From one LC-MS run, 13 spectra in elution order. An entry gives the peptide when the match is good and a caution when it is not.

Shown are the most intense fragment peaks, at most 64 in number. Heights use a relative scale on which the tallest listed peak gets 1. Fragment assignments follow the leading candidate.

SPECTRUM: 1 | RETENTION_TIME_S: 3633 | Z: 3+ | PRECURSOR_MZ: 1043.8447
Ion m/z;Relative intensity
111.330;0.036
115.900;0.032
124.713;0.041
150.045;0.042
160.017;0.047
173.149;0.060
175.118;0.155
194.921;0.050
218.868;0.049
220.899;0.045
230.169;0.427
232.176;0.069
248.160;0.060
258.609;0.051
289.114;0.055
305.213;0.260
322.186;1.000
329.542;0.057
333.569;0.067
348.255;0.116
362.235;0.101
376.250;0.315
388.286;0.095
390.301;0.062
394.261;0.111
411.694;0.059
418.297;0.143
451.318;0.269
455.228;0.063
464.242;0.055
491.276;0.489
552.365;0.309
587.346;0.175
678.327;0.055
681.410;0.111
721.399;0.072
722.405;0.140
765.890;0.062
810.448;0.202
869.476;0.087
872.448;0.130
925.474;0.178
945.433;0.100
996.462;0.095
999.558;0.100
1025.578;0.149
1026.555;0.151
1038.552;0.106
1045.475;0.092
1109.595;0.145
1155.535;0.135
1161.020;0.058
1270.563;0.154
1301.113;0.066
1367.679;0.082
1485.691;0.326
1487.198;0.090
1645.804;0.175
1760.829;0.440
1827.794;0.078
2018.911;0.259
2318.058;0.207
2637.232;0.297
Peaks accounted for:
451.318 y1 +K[+304.2071]
552.365 y2 +T
681.410 y3 +E
810.448 y4 +E
925.474 y5 +D
1038.552 y6 +L
1109.595 y7 +A
1367.679 y9 +EE
2637.232 y21
376.250 b1 +[+304.2071]-A
491.276 b2 +N[+0.9840]
765.890 b12²⁺
1645.804 b13 +D
1760.829 b14 +D
945.433 b15²⁺ +E
2018.911 b16 +E
1045.475 b17²⁺ +A
2318.058 b19 +LD
872.448 b6-NH3
348.255 a1
305.213 whole tag
Proposed sequence: [+304.2071]-AN[+0.9840]GNARPETVTNDDEEALDEETK[+304.2071] at M+2
Reliability: 90%
Alternative assignments: n/a

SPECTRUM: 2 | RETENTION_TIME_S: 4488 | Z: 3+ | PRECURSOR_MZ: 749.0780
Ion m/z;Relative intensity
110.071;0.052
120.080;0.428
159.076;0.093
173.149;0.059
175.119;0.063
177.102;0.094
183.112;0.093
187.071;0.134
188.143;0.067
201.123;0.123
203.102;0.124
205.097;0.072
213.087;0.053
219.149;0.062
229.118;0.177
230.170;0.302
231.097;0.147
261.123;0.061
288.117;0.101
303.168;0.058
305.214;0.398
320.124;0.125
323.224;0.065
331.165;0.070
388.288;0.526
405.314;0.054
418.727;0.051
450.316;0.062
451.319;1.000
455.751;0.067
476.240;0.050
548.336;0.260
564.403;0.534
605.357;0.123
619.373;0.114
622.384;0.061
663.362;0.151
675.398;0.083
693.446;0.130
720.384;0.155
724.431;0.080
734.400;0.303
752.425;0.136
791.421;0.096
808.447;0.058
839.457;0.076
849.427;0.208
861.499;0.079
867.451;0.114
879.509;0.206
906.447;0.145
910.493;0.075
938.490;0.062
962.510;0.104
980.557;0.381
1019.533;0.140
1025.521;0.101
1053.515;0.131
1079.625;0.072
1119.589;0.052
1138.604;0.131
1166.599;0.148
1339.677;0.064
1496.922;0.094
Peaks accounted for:
451.319 y1 +K[+304.2071]
564.403 y2 +L
693.446 y3 +E
879.509 y5 +EG
980.557 y6 +T
1079.625 y7 +V
229.118 b2 +ID
962.510 b6
1019.533 b7 +G
1166.599 b8 +F
861.499 y5-H2O
201.123 a2
1138.604 a8
288.117 int. TEG
320.124 int. DGF
605.357 int. K[+304.2071]DG
619.373 int. ADK[+304.2071]
663.362 int. DK[+304.2071]D
720.384 int. DK[+304.2071]DG
734.400 int. DADK[+304.2071]
752.425 int. K[+304.2071]DGF
120.080 F immonium
305.214 whole tag
Proposed sequence: IDADK[+304.2071]DGFVTEGELK[+304.2071]
Reliability: 99%
Alternative assignments: n/a

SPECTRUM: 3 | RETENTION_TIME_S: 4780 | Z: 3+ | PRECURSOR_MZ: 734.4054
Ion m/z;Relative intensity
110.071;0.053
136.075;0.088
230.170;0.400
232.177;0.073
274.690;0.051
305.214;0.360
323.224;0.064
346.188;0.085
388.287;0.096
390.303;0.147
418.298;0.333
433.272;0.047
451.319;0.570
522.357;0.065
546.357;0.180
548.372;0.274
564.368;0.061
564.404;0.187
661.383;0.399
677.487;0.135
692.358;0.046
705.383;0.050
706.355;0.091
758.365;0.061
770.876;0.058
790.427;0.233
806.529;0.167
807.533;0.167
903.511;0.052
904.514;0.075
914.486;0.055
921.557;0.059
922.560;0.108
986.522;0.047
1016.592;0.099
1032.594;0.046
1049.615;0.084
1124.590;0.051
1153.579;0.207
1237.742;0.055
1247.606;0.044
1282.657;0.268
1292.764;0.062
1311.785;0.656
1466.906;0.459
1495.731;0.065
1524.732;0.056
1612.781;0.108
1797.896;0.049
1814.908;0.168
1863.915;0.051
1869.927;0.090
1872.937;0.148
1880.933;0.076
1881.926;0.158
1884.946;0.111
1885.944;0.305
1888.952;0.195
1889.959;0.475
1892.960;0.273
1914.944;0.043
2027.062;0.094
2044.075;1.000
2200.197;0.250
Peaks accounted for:
451.319 y1 +K[+304.2071]
522.357 y2 +A
433.272 b2 +[+304.2071]-GA
705.383 b6
1124.590 y8-H2O
305.214 whole tag
Proposed sequence: [+304.2071]-GAGTGGLGLAVEGPSEAK[+304.2071] + a sodium ion in place of a proton (+21.982 Da) (site open)
Reliability: 30%
Alternative assignments: n/a

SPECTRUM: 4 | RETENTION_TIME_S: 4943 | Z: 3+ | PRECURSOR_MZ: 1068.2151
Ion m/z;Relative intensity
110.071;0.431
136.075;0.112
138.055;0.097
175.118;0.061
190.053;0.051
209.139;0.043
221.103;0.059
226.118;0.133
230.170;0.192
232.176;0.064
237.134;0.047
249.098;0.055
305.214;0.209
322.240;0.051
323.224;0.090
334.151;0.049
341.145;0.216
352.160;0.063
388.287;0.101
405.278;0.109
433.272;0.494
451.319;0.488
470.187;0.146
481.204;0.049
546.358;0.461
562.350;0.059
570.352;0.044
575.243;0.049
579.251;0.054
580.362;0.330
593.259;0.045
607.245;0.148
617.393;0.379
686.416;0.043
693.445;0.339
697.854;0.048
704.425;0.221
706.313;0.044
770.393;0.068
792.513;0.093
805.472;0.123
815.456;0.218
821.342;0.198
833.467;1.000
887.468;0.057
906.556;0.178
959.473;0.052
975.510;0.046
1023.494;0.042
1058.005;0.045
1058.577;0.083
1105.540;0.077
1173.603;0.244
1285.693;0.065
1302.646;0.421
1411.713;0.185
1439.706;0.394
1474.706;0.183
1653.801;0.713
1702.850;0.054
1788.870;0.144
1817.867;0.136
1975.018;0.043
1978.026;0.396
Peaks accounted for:
451.319 y1 +K[+304.2071]
580.362 y2 +E
693.445 y3 +I
792.513 y4 +V
906.556 y5 +N
1285.693 y8 +ESY
433.272 b1 +[+304.2071]-Q
546.358 b2 +I
617.393 b3 +A
704.425 b4 +S
833.467 b5 +E
1058.577 b7 +PQ
1173.603 b8 +D
1302.646 b9 +E
1439.706 b10 +H
1653.801 b12 +VD
562.350 y2-H2O
686.416 b4-H2O
815.456 b5-H2O
405.278 a1
805.472 a5
1411.713 a10
209.139 int. HV-CO
226.118 int. PQ
237.134 int. HV
341.145 int. PQD
352.160 int. HVD
470.187 int. EPQD
481.204 int. DEHV
607.245 int. PQDEH
706.313 int. PQDEHV
110.071 H immonium
136.075 Y immonium
305.214 whole tag
Proposed sequence: [+304.2071]-QIASEPQDEHVDYVESYNVIEK[+304.2071] at M+2
Reliability: 99%
Alternative assignments: n/a

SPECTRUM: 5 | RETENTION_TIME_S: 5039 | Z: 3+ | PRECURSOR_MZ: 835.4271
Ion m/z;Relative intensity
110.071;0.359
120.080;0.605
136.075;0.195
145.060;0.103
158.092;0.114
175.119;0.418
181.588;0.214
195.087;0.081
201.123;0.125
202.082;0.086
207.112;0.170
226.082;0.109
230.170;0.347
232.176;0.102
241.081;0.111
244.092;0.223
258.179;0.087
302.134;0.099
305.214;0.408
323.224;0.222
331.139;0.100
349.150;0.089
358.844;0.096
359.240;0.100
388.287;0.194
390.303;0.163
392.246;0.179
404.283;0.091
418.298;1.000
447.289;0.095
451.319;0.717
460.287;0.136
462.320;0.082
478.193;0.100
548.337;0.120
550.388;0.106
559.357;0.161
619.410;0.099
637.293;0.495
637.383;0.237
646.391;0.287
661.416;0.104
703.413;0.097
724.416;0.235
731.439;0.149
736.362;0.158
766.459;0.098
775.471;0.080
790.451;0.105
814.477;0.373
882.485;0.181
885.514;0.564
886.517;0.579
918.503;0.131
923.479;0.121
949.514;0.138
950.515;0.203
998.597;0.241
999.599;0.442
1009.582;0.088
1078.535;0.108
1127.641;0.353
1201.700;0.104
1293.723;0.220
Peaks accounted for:
451.319 y1 +K[+304.2071]
637.383 y3 +GE
724.416 y4 +S
882.485 y6 +SA
418.298 b1 +[+304.2071]-L
646.391 b3 +PM
703.413 b4 +G
790.451 b5 +S
918.503 b6 +Q
1078.535 b7 +C[+57.0215]
390.303 a1
302.134 int. SVD
305.214 whole tag
Proposed sequence: [+304.2071]-LPMGSQC[+57.0215]SVDLESASGEK[+304.2071] at M+1
Reliability: 99%
Alternative assignments: n/a

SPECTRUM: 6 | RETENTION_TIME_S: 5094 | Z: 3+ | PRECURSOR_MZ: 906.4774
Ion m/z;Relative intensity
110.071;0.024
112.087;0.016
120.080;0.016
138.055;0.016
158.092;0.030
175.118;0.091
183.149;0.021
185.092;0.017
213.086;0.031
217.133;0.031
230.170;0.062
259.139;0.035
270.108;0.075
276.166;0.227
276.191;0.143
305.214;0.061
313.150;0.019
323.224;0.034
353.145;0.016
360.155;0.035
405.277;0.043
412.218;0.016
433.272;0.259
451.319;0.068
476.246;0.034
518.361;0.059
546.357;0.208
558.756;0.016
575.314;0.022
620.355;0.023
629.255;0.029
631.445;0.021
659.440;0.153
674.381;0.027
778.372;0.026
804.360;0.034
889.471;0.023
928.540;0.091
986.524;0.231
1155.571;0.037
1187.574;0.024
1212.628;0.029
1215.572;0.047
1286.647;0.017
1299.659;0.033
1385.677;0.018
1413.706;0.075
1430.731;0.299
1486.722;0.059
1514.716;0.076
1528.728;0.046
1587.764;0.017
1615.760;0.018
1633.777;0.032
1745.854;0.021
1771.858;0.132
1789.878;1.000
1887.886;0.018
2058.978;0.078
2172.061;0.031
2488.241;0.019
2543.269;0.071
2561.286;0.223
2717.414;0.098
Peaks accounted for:
175.118 y1 +R
276.166 y2 +T
476.246 y4 +AE
575.314 y5 +V
674.381 y6 +V
889.471 y8 +SQ
986.524 y9 +P
1430.731 y13
1789.878 y16 +PFD
2058.978 y19 +PGD
2172.061 y20 +L
433.272 b1 +[+304.2071]-Q
546.357 b2 +I
659.440 b3 +L
928.540 b6 +PGD
158.092 y1-NH3
259.139 y2-NH3
1212.628 y11-NH3
1299.659 y12-NH3
1413.706 y13-NH3
1528.728 y14-NH3
1771.858 y16-H2O
1887.886 y17-NH3
405.277 a1
518.361 a2
631.445 a3
2717.414 parent
185.092 int. PS
213.086 int. DP
270.108 int. PGD
313.150 int. PSQ
360.155 int. DPF
412.218 int. PSQV
629.255 int. PGDPFD
112.087 R-NH3 immonium
120.080 F immonium
305.214 whole tag
Proposed sequence: [+304.2071]-QILPGDPFDNSSRPSQVVAETR
Reliability: 99%
Alternative assignments: n/a

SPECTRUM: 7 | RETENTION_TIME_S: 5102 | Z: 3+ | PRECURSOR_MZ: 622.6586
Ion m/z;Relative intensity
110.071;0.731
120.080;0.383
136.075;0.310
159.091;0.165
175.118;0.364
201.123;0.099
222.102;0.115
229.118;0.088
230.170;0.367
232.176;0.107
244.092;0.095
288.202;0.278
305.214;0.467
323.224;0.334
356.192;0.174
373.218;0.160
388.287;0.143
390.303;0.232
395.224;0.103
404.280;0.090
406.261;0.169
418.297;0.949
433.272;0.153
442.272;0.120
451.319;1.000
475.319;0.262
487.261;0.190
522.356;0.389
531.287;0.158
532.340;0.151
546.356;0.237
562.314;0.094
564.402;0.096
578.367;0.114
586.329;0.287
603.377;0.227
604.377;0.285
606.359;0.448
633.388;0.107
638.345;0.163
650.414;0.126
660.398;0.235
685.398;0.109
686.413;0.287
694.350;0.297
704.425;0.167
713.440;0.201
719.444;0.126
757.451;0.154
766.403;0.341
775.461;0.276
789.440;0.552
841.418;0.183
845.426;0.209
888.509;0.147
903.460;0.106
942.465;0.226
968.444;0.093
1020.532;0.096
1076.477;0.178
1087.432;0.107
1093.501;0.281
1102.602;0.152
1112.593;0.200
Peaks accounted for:
175.118 y1 +R
373.218 y3 +PT
487.261 y4 +N
586.329 y5 +V
685.398 y6 +V
845.426 y7 +C[+57.0215]
418.297 b1 +[+304.2071]-I
475.319 b2 +G
606.359 b3 +M
719.444 b4 +I
1020.532 b7 +DGE
356.192 y3-NH3
390.303 a1
578.367 a3
305.214 whole tag
Proposed sequence: [+304.2071]-IGMIDGEC[+57.0215]VVNPTR at M+1
Reliability: 99%
Alternative assignments: n/a

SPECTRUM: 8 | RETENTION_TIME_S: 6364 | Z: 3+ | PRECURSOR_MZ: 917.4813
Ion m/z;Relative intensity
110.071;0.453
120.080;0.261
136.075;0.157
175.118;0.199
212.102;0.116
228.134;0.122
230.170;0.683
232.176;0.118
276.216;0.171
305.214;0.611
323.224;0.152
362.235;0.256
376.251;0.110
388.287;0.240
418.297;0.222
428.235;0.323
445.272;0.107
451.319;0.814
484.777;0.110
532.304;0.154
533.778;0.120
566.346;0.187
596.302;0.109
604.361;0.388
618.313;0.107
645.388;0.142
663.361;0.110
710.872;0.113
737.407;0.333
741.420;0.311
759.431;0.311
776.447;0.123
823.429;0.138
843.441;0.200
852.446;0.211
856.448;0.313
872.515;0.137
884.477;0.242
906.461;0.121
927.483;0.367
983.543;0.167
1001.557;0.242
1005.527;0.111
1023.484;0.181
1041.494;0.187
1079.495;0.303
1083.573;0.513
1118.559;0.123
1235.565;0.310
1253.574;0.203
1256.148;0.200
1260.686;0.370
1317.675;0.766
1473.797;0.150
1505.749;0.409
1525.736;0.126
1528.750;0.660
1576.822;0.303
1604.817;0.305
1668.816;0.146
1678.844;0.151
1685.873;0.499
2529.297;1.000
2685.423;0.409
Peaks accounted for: nothing assigned
Proposed sequence: no reliable match

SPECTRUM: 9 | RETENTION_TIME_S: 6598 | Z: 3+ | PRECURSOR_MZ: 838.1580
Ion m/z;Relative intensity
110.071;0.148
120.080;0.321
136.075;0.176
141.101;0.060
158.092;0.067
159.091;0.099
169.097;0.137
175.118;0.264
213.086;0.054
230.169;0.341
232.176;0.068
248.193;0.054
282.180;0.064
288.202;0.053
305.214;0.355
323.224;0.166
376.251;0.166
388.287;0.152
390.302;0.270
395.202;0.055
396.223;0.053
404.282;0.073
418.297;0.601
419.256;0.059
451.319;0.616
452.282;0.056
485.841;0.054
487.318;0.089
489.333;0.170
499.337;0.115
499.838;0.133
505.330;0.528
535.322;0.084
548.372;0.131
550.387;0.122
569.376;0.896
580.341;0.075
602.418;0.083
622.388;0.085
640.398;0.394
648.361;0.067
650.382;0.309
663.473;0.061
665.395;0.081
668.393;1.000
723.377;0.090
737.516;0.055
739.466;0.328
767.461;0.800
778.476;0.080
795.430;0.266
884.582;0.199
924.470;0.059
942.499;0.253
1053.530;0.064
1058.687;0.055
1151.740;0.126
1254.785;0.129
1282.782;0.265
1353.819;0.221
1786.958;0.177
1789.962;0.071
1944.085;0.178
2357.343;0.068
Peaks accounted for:
451.319 y1 +K[+304.2071]
550.387 y2 +V
663.473 y3 +L
1058.687 y7
452.282 b1 +[+304.2071]-F
580.341 b2 +Q
795.430 b4 +SQ
942.499 b5 +F
120.080 F immonium
305.214 whole tag
Proposed sequence: [+304.2071]-FQSQFLEAGAAPAVQLVK[+304.2071]
Reliability: 80%
Alternative assignments: [+304.2071]-NVFIIGATNRPDIIDPAILR, 5%

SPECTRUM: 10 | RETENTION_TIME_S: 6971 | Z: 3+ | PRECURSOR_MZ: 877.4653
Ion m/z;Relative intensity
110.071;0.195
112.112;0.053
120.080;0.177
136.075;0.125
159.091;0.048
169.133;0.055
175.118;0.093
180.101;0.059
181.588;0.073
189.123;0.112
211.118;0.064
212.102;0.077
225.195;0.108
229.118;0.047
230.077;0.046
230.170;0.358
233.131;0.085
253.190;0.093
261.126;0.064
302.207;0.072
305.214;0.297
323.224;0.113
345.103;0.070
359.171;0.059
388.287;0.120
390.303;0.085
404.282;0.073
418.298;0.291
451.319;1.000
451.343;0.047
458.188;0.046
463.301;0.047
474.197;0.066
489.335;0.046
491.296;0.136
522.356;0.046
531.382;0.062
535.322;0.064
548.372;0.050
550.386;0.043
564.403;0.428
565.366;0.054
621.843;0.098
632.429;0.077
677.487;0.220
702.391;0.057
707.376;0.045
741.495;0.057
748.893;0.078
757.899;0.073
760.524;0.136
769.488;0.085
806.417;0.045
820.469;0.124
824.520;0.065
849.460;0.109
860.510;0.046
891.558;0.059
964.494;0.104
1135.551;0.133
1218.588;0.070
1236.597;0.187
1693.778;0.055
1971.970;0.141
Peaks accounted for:
451.319 y1 +K[+304.2071]
550.386 y2 +V
418.298 b1 +[+304.2071]-L
489.335 b2 +A
390.303 a1
120.080 F immonium
136.075 Y immonium
305.214 whole tag
Proposed sequence: [+304.2071]-LAMAGDTFTAEYVEFEVK[+304.2071] at M+1
Reliability: 55%
Alternative assignments: n/a

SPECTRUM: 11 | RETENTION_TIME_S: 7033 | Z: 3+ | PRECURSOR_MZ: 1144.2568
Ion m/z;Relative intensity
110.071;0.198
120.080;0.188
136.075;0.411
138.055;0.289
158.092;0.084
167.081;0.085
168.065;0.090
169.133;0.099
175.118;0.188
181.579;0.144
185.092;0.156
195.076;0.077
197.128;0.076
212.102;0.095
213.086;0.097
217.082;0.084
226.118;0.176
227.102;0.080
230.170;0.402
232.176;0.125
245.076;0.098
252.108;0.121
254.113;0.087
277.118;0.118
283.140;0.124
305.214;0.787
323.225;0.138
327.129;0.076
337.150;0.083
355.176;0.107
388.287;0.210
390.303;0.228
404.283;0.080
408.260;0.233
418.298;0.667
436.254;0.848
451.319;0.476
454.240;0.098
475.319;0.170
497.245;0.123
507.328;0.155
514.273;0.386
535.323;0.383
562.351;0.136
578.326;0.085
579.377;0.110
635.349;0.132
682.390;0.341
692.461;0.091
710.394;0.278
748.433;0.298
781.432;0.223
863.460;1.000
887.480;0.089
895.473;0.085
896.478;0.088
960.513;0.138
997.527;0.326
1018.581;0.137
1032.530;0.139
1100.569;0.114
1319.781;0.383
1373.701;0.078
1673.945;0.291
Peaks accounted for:
175.118 y1 +R
514.273 y5
710.394 y7 +PV
781.432 y8 +A
895.473 y9 +N
1032.530 y10 +H
1373.701 y13 +VNQ
418.298 b1 +[+304.2071]-I
578.326 b2 +C[+57.0215]
635.349 b3 +G
748.433 b4 +L
863.460 b5 +D
960.513 b6 +P
158.092 y1-NH3
497.245 y5-NH3
390.303 a1
283.140 int. NAP
110.071 H immonium
120.080 F immonium
136.075 Y immonium
305.214 whole tag
896.478 y9 iso1
Proposed sequence: [+304.2071]-IC[+57.0215]GLDPSSTLGIYFEVVNQHNAPVPQGGR at M+1
Reliability: 90%
Alternative assignments: n/a

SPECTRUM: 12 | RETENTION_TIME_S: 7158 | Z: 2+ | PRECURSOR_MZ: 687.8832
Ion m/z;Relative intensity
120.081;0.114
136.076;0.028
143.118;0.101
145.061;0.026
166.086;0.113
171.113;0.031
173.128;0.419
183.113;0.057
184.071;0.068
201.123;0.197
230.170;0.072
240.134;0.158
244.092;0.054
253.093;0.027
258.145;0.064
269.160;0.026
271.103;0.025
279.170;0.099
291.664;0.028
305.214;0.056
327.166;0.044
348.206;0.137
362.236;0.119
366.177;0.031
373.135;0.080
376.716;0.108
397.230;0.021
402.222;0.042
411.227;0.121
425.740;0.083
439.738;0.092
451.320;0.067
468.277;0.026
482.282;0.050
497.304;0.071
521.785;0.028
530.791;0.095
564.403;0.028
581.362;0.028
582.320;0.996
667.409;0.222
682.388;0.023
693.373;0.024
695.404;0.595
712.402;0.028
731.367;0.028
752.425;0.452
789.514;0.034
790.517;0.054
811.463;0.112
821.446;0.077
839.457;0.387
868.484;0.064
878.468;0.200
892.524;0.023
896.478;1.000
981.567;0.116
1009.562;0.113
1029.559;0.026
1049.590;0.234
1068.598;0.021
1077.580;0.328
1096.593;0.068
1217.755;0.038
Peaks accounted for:
166.086 y1 +F
279.170 y2 +L
362.236 b1 +[+304.2071]-G
582.320 b3 +YG
695.404 b4 +L
752.425 b5 +G
839.457 b6 +S
896.478 b7 +G
1009.562 b8 +I
1096.593 b9 +S
821.446 b6-H2O
878.468 b7-H2O
497.304 a2
667.409 a4
811.463 a6
868.484 a7
981.567 a8
1068.598 a9
143.118 int. GL-CO
145.061 int. GS
171.113 int. GL
173.128 int. IS-CO
183.113 int. IS-H2O
201.123 int. IS
240.134 int. LGS-H2O
258.145 int. LGS
120.081 F immonium
136.076 Y immonium
305.214 whole tag
Proposed sequence: [+304.2071]-GYGLGSGISLF
Reliability: 99%
Alternative assignments: n/a

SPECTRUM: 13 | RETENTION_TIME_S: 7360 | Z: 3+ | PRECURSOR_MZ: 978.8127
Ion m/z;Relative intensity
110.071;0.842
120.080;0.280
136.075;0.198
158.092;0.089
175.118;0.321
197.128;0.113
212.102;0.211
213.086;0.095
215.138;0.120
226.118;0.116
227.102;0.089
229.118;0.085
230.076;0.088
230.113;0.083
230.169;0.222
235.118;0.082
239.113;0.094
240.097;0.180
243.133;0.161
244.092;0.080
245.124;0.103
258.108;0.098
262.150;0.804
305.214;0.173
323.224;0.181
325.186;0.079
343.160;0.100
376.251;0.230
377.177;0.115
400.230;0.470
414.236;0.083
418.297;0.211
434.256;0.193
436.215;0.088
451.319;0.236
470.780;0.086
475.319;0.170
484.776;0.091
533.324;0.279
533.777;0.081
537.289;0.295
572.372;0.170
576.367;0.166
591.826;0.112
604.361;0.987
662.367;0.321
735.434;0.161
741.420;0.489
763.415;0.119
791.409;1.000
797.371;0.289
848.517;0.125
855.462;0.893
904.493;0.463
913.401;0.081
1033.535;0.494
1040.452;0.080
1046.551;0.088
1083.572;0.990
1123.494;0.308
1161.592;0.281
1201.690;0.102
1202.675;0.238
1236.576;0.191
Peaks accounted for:
175.118 y1 +R
400.230 y3 +PQ
537.289 y4 +H
797.371 y6 +ME
1040.452 y8 +QD
434.256 b1 +[+304.2071]-E
533.324 b2 +V
662.367 b3 +E
791.409 b4 +E
904.493 b5 +L
1033.535 b6 +E
1161.592 b7 +Q
158.092 y1-NH3
1123.494 y9-CH4SO
1236.576 y10-CH4SO
763.415 a4
110.071 H immonium
305.214 whole tag
Proposed sequence: [+304.2071]-EVEELEQLTQQLM[+15.9949]QDMEHPQR at M+3
Reliability: 99%
Alternative assignments: n/a

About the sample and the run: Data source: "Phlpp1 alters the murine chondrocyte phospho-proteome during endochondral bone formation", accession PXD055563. Species sampled: Mus musculus. The sample: material: chondrocytes; extract: total protein (unenriched); fraction: 03. The sample was digested using trypsin. Data were collected on Orbitrap Fusion Lumos.